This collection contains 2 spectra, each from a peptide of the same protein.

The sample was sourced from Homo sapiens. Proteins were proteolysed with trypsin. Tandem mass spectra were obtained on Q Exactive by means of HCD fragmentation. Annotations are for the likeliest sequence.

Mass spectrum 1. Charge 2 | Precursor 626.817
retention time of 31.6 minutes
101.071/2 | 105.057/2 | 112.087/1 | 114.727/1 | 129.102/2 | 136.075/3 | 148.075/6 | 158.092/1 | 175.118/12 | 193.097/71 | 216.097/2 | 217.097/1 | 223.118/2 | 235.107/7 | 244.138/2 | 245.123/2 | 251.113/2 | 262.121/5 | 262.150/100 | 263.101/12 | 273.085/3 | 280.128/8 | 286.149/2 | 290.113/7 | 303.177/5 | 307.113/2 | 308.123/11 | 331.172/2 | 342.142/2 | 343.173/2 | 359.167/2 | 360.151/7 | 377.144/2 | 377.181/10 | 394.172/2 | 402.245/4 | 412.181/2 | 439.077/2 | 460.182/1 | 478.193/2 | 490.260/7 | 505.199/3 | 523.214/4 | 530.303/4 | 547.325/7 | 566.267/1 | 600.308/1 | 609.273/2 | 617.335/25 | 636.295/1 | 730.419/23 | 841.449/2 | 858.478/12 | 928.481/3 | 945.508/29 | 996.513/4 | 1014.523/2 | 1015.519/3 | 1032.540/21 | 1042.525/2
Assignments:
mz,ion
193.097,a1
945.508,y8
617.335,y5
730.419,y6
1032.540,y9
858.478,y7
175.118,y1
308.123,b2
280.128,a2
290.113,b2-H2O
303.177,y2
523.214,b4
530.303,y4
402.245,y3
136.075,imm(Y)
505.199,b4-H2O
928.481,y8-NH3
1015.519,y9-NH3
1014.523,y9-H2O
841.449,y7-NH3
216.097,int. SQ
101.071,imm(Q)
377.144,b3-H2O
286.149,y2-NH3
158.092,y1-NH3
112.087,imm(R-NH3)
600.308,y5-NH3
636.295,b5
Rank 1: [+57.0215]-YSSQLSQVQR 85%

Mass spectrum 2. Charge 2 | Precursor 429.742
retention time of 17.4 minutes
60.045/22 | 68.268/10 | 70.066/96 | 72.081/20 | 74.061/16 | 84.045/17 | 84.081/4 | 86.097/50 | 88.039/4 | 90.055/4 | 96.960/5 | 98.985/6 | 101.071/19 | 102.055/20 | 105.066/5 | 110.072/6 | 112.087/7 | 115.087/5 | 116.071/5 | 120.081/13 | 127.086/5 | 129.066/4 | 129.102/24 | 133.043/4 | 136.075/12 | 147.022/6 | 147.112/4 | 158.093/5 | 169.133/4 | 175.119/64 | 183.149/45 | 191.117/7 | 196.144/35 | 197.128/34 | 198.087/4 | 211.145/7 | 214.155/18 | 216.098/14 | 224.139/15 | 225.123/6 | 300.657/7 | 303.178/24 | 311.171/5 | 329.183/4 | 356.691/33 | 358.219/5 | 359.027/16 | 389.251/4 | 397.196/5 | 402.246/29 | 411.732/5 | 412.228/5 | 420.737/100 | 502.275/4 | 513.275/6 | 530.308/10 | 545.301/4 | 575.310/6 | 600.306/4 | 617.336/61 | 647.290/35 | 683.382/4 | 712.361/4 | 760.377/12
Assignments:
mz,ion
420.737,p-H2O^2+
175.119,y1
617.336,y5
86.097,imm(L/I)
402.246,y3
303.178,y2
60.045,imm(S)
72.081,imm(V)
101.071,a1
214.155,a2
84.045,imm(Q-NH3)
224.139,b2-H2O
216.098,int. SQ
530.308,y4
300.657,y5-NH3^2+
112.087,imm(R-NH3)
225.123,b2-NH3
513.275,y4-NH3
311.171,b3-H2O
158.093,y1-NH3
329.183,b3
600.306,y5-NH3
198.087,int. SQ-H2O
Rank 1: QLSQVQR 99%

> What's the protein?
Keratin, type I cuticular Ha3-I (KRT33A, O76009).

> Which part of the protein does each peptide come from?
YSSQLSQVQR (307-316), QLSQVQR (310-316).

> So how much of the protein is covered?
They cover 2% of the protein, 10 of its 404 residues.